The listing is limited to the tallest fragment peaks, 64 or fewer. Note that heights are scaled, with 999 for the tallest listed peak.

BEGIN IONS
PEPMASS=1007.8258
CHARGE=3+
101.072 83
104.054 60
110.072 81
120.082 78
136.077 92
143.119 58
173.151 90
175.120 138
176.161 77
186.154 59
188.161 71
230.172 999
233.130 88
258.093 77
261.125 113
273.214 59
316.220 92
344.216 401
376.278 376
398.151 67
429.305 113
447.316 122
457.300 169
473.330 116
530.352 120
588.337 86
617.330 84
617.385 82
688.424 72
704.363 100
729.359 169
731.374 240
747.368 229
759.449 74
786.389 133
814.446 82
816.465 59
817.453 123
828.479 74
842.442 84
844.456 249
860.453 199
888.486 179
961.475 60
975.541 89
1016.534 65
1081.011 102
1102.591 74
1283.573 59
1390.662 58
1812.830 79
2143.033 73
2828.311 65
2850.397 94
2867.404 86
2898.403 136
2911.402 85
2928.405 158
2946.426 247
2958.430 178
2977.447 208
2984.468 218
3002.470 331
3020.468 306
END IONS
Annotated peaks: Q immonium = 101.072 | M immonium = 104.054 | y1 = 175.120 | cleaved tag = 230.172 | a1 = 316.220 | b1 = 344.216 | b3 = 588.337 | y6 = 729.359 | y7 = 786.389 | b6 = 817.453 | b7 = 888.486 | b8 = 1016.534
Putative peptide: [TMT6plex]-NMITGAAQM[Oxidation]DGAILVC[Carbamidomethyl]SAADGPMPQTR
Reliability: leaning
Could also be: [TMT6plex]-NMITGAAQMDGAILVC[Carbamidomethyl]SAADGPM[Oxidation]PQTR, doubtful
Measured neutral mass: 3020.456 Da

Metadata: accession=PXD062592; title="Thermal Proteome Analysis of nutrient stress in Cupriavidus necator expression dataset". The biological source of the sample is Cupriavidus necator H16. Conditions of this sample: strain: H16; material: cells. Digestion: trypsin. Acquisition instrument: Q Exactive. Fragment peaks have been charge-reduced to 1+ wherever their charge could be determined.